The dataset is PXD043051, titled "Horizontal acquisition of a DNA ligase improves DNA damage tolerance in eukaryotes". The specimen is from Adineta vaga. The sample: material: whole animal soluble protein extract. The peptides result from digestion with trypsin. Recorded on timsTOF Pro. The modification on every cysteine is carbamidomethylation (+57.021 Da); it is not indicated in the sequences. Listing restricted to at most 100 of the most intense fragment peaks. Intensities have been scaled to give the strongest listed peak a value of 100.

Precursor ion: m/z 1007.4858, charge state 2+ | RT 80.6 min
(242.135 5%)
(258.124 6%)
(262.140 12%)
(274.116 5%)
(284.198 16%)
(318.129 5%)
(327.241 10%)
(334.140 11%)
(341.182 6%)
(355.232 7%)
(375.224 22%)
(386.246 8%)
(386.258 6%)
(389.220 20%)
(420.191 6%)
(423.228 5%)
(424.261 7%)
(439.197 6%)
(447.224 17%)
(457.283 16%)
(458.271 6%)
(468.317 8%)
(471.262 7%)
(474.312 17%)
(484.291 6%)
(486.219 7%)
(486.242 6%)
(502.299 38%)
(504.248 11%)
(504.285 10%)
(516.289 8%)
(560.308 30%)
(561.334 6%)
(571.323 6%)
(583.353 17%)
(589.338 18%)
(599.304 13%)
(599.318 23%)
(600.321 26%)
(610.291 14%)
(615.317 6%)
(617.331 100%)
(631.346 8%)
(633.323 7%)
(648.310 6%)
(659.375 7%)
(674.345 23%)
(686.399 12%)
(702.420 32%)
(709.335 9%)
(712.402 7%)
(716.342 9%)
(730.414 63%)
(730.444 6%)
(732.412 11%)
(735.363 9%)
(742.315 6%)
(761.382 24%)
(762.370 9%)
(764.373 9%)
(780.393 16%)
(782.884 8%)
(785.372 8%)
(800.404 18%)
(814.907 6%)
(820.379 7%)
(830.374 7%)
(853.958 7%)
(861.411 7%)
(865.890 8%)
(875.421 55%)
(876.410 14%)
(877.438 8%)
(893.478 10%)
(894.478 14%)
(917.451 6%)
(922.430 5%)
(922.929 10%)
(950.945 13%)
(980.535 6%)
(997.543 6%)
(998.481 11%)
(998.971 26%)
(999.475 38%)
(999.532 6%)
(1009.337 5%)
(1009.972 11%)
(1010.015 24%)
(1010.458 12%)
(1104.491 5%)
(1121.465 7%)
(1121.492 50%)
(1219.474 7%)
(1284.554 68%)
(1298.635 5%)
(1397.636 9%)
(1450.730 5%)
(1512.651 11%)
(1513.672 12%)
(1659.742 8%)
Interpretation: LGLAFDIYDMNSNGQIDK (0.99)
Monoisotopic mass: 2012.9513 Da
Error: +2.8 ppm
Explained intensity: 58%
Fragment ions: 262.140: y2, 284.198: b3, 327.241: a4, 334.140: internal AFD, 355.232: b4, 375.224: y3, 389.220: internal GLAF, 447.224: internal LAFD, 484.291: b5-H2O, 502.299: b5, 560.308: y5, 589.338: a6, 599.318: b6-H2O, 617.331: b6, 674.345: y6, 702.420: a7, 712.402: b7-H2O, 730.414: b7, 761.382: y7, 830.374: y14++, 865.890: y15++, 875.421: y8, 893.478: b8, 922.430: y16++, 922.929: y16++ isotope, 950.945: y17++, 998.481: parent-H2O++, 998.971: parent-NH3++, 999.475: parent-NH3++ isotope, 1121.492: y10, 1284.554: y11, 1397.636: y12, 1512.651: y13, 1659.742: y14